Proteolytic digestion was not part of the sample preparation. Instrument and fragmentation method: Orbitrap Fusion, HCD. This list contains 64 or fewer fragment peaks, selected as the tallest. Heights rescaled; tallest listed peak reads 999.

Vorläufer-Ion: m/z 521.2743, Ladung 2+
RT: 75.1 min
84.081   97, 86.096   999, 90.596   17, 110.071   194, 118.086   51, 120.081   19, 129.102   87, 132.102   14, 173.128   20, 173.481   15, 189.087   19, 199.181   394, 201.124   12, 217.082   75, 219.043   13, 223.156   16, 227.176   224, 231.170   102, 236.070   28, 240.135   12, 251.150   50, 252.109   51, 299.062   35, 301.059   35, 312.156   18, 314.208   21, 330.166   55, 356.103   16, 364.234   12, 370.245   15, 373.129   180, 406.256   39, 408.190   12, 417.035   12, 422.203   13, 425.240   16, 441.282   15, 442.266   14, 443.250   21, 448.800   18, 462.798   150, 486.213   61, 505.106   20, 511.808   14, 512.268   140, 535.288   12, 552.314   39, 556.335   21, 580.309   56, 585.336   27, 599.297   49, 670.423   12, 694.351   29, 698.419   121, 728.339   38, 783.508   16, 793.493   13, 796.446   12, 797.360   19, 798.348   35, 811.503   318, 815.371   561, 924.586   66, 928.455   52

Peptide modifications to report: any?
No modification to report.

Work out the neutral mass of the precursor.
M = (m/z − 1.00728) × 2 = 1040.534 Da.

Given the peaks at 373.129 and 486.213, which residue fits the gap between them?
The gap is 113.084, which matches leucine or isoleucine (L/I), residue mass 113.084.

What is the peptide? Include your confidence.
LLSELLHNC
How sure: 99%

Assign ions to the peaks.
- 86.096: imm. L/I
- 110.071: imm. H
- 173.128: internal LS-CO
- 189.087: internal SE-CO
- 199.181: a2
- 201.124: internal LS
- 217.082: internal SE
- 219.043: y2-NH3
- 223.156: internal LH-CO
- 227.176: b2
- 236.070: y2
- 251.150: internal LH
- 252.109: internal HN
- 312.156: internal LSE-H2O
- 314.208: b3
- 330.166: internal LSE
- 356.103: y3-NH3
- 364.234: internal LLH
- 373.129: y3
- 408.190: y7++
- 425.240: b4-H2O
- 443.250: b4
- 486.213: y4
- 512.268: precursor-H2O++
- 556.335: b5
- 599.297: y5
- 728.339: y6
- 797.360: y7-H2O
- 798.348: y7-NH3
- 815.371: y7
- 928.455: y8

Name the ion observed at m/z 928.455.
m/z 928.455: y8, the last 8 residues (LSELLHNC), charge 1+.